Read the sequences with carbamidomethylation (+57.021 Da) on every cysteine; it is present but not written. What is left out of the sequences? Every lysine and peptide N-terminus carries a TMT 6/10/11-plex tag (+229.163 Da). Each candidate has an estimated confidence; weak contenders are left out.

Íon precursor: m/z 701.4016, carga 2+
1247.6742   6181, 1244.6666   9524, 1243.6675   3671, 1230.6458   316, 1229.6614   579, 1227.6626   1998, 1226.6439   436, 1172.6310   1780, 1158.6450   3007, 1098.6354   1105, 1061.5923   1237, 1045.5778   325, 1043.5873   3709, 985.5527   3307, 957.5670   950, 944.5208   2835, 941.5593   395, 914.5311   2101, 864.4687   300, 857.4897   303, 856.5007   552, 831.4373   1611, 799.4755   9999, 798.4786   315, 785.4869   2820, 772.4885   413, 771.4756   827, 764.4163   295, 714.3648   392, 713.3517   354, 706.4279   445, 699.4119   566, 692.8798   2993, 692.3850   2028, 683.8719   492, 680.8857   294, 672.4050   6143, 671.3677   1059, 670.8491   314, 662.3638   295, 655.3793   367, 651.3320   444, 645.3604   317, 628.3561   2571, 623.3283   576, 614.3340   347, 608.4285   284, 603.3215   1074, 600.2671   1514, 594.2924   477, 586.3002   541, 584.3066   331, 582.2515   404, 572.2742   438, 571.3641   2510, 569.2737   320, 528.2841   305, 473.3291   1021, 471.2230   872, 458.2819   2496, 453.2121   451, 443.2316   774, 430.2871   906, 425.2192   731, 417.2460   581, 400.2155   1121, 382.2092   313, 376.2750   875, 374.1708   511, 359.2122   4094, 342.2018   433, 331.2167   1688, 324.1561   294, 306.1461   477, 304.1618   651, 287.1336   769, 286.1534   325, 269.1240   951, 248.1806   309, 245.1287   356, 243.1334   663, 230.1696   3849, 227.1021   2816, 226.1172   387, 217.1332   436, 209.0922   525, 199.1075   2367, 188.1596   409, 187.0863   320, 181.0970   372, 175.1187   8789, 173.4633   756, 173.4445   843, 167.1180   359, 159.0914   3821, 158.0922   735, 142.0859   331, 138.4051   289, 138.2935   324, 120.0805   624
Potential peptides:
1. EVLEVWLER [0.99]
Error: +1.4 ppm
Residues the ladder does not order: E4-V5
Ions assigned:
175.1187 → y1
304.1618 → y2
417.2460 → y3
603.3215 → y4
831.4373 → y6
944.5208 → y7
1043.5873 → y8
359.2122 → b1
458.2819 → b2
571.3641 → b3
799.4755 → b5
985.5527 → b6
1098.6354 → b7
158.0922 → y1-NH3
286.1534 → y2-H2O
287.1336 → y2-NH3
400.2155 → y3-NH3
586.3002 → y4-NH3
331.2167 → a1
430.2871 → a2
771.4756 → a5
692.3850 → precursor-H2O²⁺
692.8798 → precursor-NH3²⁺
243.1334 → int(LE)
342.2018 → int(VLE)
528.2841 → int(LEVW)
159.0914 → W immonium
230.1696 → whole tag

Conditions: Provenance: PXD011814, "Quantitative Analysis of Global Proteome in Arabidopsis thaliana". Sample origin: Arabidopsis thaliana. The sample was digested using trypsin. The measurements used Q Exactive as the mass spectrometer and HCD for fragmentation.